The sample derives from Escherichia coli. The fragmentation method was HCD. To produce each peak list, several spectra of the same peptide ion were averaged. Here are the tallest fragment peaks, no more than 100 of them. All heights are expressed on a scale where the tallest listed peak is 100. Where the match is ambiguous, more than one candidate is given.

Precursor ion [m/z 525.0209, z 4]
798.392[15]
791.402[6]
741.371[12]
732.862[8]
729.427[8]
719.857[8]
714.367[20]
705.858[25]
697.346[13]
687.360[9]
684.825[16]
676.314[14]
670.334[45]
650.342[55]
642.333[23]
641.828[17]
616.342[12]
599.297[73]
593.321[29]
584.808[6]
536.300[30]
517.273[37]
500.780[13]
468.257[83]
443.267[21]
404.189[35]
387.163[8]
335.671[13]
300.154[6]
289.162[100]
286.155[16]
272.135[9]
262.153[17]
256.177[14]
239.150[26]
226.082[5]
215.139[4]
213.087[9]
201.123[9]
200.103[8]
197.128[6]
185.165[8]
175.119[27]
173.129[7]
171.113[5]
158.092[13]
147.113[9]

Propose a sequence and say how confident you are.
VRPDMAQNNADRLVIDGGR
ID confidence: 99%
Also possible: none

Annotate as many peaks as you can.
289.162,y3
468.257,b4
599.297,b5
650.342,y12++
670.334,b6
517.273,y5
404.189,y4
536.300,y10++
593.321,y11++
175.119,y1
239.150,b2-NH3
705.858,y13-NH3++
642.333,a6
443.267,y8++
714.367,y13++
641.828,y12-NH3++
684.825,b12++
798.392,b7
256.177,b2
676.314,b12-NH3++
500.780,y9++
335.671,b6++
158.092,y1-NH3
616.342,y6
741.371,b13++
213.087,internal-PD
272.135,y3-NH3
729.427,y7
200.103,internal-AQ
732.862,b13-NH3++
387.163,y4-NH3
584.808,y11-NH3++
300.154,b5++

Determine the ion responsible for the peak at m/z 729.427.
mz=729.427; ion=y7; description=the last 7 residues (LVIDGGR), charge 1+